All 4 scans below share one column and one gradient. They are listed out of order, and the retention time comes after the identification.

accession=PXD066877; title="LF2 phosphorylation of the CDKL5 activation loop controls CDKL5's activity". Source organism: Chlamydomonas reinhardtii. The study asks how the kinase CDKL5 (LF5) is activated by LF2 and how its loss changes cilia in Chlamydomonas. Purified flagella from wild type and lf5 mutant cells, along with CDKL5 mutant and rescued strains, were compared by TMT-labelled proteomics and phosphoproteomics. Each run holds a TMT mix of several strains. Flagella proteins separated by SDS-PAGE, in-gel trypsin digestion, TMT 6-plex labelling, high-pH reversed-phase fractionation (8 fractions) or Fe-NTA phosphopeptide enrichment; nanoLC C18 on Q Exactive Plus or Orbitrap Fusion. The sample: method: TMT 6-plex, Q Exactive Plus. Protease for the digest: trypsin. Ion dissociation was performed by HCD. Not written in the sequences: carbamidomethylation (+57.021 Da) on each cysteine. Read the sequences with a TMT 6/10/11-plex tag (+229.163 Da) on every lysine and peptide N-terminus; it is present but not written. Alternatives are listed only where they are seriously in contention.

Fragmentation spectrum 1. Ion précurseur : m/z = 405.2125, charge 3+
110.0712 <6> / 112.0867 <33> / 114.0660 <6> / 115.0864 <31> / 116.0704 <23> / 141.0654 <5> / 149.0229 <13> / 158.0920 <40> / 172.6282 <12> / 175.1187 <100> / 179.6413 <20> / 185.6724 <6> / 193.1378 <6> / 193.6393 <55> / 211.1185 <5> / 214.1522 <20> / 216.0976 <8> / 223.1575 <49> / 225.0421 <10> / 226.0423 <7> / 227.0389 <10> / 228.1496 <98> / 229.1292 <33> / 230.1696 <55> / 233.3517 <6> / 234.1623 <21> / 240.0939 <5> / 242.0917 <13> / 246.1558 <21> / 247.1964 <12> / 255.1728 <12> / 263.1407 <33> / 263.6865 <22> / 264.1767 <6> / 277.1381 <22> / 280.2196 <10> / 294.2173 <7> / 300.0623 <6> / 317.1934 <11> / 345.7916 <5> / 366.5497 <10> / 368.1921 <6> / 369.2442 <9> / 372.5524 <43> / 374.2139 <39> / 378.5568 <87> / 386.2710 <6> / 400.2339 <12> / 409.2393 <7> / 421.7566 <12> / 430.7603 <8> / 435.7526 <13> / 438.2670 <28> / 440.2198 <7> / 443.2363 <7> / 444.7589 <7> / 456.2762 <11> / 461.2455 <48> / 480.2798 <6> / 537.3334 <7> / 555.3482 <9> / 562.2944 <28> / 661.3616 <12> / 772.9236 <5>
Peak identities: 175.1187 (y1), 246.1558 (y2), 317.1934 (y3), 374.2139 (y4), 461.2455 (y5), 562.2944 (y6), 661.3616 (y7), 386.2710 (b1), 193.6393 (b1++), 277.1381 (b2++), 158.0920 (y1-NH3), 229.1292 (y2-NH3), 443.2363 (y5-H2O), 228.1496 (b2-H3PO4++), 368.1921 (b4-H2O++), 400.2339 (b6-H3PO4++), 440.2198 (b6-H2O++), 435.7526 (b7-H3PO4++), 372.5524 (parent-H3PO4+++), 216.0976 (int. SGA), 112.0867 (immonium R-NH3), 230.1696 (intact tag)
Best candidate: RS(+79.97)VTSGAAR (0.99)
Elution time: 56.8 minutes

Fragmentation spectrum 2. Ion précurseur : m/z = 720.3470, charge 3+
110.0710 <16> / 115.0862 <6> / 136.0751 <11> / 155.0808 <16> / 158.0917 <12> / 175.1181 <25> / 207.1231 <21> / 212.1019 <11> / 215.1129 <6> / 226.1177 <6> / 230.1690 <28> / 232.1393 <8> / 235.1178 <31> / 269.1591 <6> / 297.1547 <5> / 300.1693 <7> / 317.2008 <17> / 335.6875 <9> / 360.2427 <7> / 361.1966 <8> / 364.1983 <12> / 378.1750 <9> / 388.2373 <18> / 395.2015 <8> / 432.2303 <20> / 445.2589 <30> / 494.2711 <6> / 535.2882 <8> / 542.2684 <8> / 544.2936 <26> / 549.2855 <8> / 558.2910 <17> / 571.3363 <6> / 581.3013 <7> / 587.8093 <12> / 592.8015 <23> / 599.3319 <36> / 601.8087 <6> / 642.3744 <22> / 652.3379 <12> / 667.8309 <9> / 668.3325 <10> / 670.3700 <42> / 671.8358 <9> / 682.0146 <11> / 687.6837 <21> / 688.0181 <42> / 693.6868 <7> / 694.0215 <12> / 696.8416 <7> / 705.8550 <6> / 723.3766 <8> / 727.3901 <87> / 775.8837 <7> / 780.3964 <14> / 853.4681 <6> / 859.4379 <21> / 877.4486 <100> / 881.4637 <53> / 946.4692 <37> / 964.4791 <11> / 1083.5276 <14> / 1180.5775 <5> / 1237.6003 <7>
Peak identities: 175.1181 (y1), 232.1393 (y2), 395.2015 (y3), 494.2711 (y4), 581.3013 (y5), 652.3379 (y6), 723.3766 (y7), 780.3964 (y8), 877.4486 (y9), 317.2008 (b1), 388.2373 (b2), 445.2589 (b3), 599.3319 (b5), 670.3700 (b6), 727.3901 (b7), 881.4637 (b9), 558.2910 (b11++), 158.0917 (y1-NH3), 215.1129 (y2-NH3), 378.1750 (y3-NH3), 859.4379 (y9-H2O), 946.4692 (y10-H3PO4), 1083.5276 (y11-H3PO4), 542.2684 (y11-H3PO4++), 1180.5775 (y12-H3PO4), 1237.6003 (y13-H3PO4), 667.8309 (y14-H3PO4++), 549.2855 (b11-H2O++), 592.8015 (b12-H3PO4++), 360.2427 (a2), 571.3363 (a5), 642.3744 (a6), 853.4681 (a9), 687.6837 (parent-H3PO4+++), 155.0808 (int. GP), 207.1231 (int. PH-CO), 212.1019 (int. GPG), 226.1177 (int. AGP), 235.1178 (int. PH), 297.1547 (int. PGAA), 110.0710 (immonium H), 136.0751 (immonium Y), 230.1690 (intact tag), 668.3325 (y14-H3PO4++ iso1), 688.0181 (parent-H3PO4+++ iso1)
Best candidate: SAGPGAGPGPHS(+79.97)PGAASVYGR (0.99)
Elution time: 118.6 minutes

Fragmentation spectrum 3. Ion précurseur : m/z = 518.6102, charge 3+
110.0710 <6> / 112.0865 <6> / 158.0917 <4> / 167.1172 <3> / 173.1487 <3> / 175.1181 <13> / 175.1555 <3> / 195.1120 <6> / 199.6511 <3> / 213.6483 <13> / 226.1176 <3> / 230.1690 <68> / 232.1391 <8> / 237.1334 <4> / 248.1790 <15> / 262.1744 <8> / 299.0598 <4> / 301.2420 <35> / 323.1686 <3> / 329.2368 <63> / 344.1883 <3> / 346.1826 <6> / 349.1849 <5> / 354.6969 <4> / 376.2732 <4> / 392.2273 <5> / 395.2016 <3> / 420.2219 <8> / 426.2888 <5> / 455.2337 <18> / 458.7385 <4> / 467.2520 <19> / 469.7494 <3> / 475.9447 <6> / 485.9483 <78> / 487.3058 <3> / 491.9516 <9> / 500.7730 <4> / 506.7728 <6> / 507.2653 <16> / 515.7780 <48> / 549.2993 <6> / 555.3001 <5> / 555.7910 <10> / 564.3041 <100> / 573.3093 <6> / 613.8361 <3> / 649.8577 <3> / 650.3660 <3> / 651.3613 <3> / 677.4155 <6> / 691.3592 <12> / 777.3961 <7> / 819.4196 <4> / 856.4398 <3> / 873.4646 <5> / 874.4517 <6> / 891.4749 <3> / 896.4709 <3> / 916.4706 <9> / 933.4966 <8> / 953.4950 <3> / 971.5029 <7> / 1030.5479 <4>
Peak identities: 175.1181 (y1), 232.1391 (y2), 329.2368 (b1), 426.2888 (b2), 677.4155 (b5), 158.0917 (y1-NH3), 455.2337 (y5-H3PO4), 354.6969 (y7-H3PO4++), 933.4966 (y10-H3PO4), 467.2520 (y10-H3PO4++), 1030.5479 (y11-H3PO4), 515.7780 (y11-H3PO4++), 564.3041 (y12-H3PO4++), 301.2420 (a1), 485.9483 (parent-H3PO4+++), 167.1172 (int. PP-CO), 195.1120 (int. PP), 226.1176 (int. PGA), 323.1686 (int. PPGA), 349.1849 (int. PPPG), 420.2219 (int. PPPGA), 112.0865 (immonium R-NH3), 230.1690 (intact tag)
Best candidate: VPPPGAPRPGS(+79.97)GR (0.99)
Elution time: 100.8 minutes

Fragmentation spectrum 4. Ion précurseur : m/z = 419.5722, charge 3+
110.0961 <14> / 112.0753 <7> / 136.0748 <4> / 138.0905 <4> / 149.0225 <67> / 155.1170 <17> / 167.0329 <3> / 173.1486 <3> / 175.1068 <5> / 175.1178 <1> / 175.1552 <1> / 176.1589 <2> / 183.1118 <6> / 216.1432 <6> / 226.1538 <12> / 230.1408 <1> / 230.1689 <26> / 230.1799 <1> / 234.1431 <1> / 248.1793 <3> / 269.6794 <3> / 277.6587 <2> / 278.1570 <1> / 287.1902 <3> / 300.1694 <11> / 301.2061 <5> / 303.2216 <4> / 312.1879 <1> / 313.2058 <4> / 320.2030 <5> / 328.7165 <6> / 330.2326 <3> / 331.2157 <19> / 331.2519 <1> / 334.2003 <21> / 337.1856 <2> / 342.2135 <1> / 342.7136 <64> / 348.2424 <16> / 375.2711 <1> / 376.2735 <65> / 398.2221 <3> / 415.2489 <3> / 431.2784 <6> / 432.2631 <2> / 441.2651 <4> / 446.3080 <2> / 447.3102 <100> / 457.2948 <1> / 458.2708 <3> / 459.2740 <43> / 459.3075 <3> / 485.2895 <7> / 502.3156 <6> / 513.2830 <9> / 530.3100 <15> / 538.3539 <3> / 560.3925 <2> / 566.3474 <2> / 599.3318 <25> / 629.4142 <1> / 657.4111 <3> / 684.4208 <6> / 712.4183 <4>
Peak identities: 376.2735 (y1), 447.3102 (y2), 560.3925 (y3), 331.2157 (b1), 459.2740 (b2), 530.3100 (b3), 629.4142 (y4-H3PO4), 441.2651 (b2-H2O), 513.2830 (b3-NH3), 599.3318 (b4-H3PO4), 712.4183 (b5-H3PO4), 303.2216 (a1), 431.2784 (a2), 502.3156 (a3), 230.1689 (intact tag)
Best candidate: TQAS(+79.97)LAK (0.99)
Elution time: 116.1 minutes